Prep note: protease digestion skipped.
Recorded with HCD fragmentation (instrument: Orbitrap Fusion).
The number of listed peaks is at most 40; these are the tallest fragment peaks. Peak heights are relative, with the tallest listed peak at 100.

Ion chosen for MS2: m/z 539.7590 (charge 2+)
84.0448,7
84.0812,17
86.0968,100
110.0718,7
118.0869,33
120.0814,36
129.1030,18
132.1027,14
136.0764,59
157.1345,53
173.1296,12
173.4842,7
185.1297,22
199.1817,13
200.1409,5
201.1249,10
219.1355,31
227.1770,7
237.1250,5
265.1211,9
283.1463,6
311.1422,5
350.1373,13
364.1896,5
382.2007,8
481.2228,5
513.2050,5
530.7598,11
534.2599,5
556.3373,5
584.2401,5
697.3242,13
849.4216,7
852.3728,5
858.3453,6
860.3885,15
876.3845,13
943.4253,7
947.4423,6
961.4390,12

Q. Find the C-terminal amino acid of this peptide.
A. Valine, written V.

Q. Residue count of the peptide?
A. 9 residues.

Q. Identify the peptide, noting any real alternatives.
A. AISDFYYTV
Confidence in the match: almost certain

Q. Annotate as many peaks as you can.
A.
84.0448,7 [?]
84.0812,17 [?]
86.0968,100 [immonium L/I]
110.0718,7 [?]
118.0869,33 [y(1)]
120.0814,36 [immonium F]
129.1030,18 [?]
132.1027,14 [?]
136.0764,59 [immonium Y]
157.1345,53 [a(2)]
173.1296,12 [?]
173.4842,7 [?]
185.1297,22 [b(2)]
199.1817,13 [?]
200.1409,5 [?]
201.1249,10 [y(2)-H2O]
219.1355,31 [y(2)]
227.1770,7 [?]
237.1250,5 [internal YT-CO]
265.1211,9 [internal YT]
283.1463,6 [internal FY-CO]
311.1422,5 [internal FY]
350.1373,13 [internal SDF]
364.1896,5 [y(3)-H2O]
382.2007,8 [y(3)]
481.2228,5 [?]
513.2050,5 [internal SDFY]
530.7598,11 [p-H2O++]
534.2599,5 [b(5)]
556.3373,5 [?]
584.2401,5 [?]
697.3242,13 [b(6)]
849.4216,7 [?]
852.3728,5 [?]
858.3453,6 [?]
860.3885,15 [b(7)]
876.3845,13 [y(7)-H2O]
943.4253,7 [b(8)-H2O]
947.4423,6 [?]
961.4390,12 [b(8)]

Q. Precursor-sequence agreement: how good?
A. The mass error is +1.5 ppm, as the calculated m/z is 539.7582.

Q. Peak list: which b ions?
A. b2, b5, b6, b7 and b8.